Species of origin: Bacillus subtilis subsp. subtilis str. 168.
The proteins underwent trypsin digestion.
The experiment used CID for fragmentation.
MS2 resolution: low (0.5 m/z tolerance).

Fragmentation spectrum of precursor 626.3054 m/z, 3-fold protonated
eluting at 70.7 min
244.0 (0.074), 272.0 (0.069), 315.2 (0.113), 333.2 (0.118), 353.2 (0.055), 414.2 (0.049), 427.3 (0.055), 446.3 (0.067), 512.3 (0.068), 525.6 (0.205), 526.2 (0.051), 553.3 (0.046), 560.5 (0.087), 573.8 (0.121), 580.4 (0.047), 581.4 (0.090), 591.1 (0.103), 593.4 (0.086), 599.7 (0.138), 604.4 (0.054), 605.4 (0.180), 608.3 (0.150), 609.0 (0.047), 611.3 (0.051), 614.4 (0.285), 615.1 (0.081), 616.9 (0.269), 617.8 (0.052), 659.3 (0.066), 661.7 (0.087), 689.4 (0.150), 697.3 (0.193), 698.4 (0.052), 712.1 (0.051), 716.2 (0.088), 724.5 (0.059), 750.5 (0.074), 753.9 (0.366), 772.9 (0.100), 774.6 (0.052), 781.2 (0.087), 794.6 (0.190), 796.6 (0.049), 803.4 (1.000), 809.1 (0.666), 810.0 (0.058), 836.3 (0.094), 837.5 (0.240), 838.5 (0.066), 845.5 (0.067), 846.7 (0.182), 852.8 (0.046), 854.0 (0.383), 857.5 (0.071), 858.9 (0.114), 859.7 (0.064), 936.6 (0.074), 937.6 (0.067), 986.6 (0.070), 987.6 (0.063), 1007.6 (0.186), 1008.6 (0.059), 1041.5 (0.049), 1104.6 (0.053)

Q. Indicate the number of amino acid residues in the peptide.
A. Residue count: 16.

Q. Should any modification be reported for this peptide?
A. Yes: carbamidomethylation on the N-terminus.

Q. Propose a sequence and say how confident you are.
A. (+57.02)-ITVTDHESTFENIGTR
ID confidence: strong, 85%
Alternatives: none in contention

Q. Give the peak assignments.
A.
m/z 803.4: y14++
m/z 854.0: y15++
m/z 753.9: y13++
m/z 794.6: y14-H2O++
m/z 689.4: y6
m/z 333.2: y3
m/z 315.2: y3-H2O
m/z 772.9: b13++
m/z 836.3: y7
m/z 716.2: b12++
m/z 560.5: y5
m/z 446.3: y4
m/z 659.3: b11++
m/z 724.5: b6
m/z 353.2: b3-H2O
m/z 427.3: b7++
m/z 1041.5: b9

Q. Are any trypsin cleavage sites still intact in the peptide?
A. Missed sites: 0.

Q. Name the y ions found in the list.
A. y3, y4, y5, y6, y7, y13, y14 and y15.

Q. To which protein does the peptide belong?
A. 5-deoxy-glucuronate isomerase (iolB, P42413), residues 64 to 79.

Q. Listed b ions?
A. b6, b7, b9, b11, b12 and b13.